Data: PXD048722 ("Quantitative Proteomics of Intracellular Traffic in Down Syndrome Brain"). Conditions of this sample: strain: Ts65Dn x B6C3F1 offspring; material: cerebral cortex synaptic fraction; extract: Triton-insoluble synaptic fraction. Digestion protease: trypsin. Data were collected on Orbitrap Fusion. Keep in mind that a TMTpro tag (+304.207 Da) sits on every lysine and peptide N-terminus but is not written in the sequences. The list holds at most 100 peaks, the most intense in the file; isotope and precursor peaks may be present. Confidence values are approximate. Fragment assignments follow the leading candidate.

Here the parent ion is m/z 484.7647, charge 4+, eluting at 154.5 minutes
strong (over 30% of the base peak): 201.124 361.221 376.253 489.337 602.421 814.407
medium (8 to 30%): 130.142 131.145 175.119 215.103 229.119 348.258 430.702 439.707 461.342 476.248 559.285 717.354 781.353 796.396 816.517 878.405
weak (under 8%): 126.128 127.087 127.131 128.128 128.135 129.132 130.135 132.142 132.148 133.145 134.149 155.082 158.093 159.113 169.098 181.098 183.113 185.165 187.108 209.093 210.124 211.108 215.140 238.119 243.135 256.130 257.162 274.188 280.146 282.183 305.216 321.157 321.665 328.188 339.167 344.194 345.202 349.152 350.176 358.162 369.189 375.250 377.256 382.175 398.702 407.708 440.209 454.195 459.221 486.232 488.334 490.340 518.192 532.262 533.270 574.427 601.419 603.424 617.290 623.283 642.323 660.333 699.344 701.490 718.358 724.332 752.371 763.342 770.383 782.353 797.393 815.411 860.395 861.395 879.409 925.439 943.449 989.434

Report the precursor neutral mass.
From (m/z − 1.00728) × 4 we get 1935.030 Da.

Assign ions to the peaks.
175.119 is y1 +R, 274.188 is y2 +V, 361.221 is y3 +S, 476.248 is y4 +D, 623.283 is y5 +M[+15.9949], 724.332 is y6 +T, 781.353 is y7 +G, 878.405 is y8 +P, 439.707 is y8^2+, 376.253 is b1 +A, 489.337 is b2 +I, 602.421 is b3 +L, 701.490 is b4 +V, 816.517 is b5 +D, 158.093 is y1-NH3, 257.162 is y2-NH3, 344.194 is y3-NH3, 459.221 is y4-NH3, 559.285 is y5-CH4SO, 660.333 is y6-CH4SO, 717.354 is y7-CH4SO, 763.342 is y7-H2O, 382.175 is y7-H2O^2+, 814.407 is y8-CH4SO, 860.395 is y8-H2O, 407.708 is y8-CH4SO^2+, 430.702 is y8-H2O^2+, 943.449 is y9-CH4SO, 989.434 is y9-H2O, 348.258 is a1, 461.342 is a2, 574.427 is a3, 127.087 is int. PG-CO, 155.082 is int. PG, 159.113 is int. SV-CO, 169.098 is int. SV-H2O, 187.108 is int. SV, 201.124 is int. DL-CO, 215.103 is int. VD, 215.140 is int. LE-CO, 229.119 is int. DL, 238.119 is int. PGT-H2O, 243.135 is int. LE, 256.130 is int. PGT, 328.188 is int. LVD, 358.162 is int. DLE, 518.192 is int. PGTM[+15.9949]D, 305.216 is tag ion, 126.128 is tag reporter, 127.131 is tag reporter, 128.128 is tag reporter, 128.135 is tag reporter, 129.132 is tag reporter, 130.135 is tag reporter, 130.142 is tag reporter, 131.145 is tag reporter, 132.142 is tag reporter, 132.148 is tag reporter, 133.145 is tag reporter, 134.149 is tag reporter, 377.256 is b1 M+1, 440.209 is y8^2+ M+1, 490.340 is b2 M+1, 603.424 is b3 M+1, 718.358 is y7-CH4SO M+1, 782.353 is y7 M+1, 815.411 is y8-CH4SO M+1, 861.395 is y8-H2O M+1, 879.409 is y8 M+1

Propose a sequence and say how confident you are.
1. AILVDLEPGTM[+15.9949]DSVR - near certain

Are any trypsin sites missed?
No missed cleavages.

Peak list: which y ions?
y1, y2, y3, y4, y5, y6, y7 and y8.

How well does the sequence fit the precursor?
The mass error is -0.6 ppm, as the calculated m/z is 484.7650.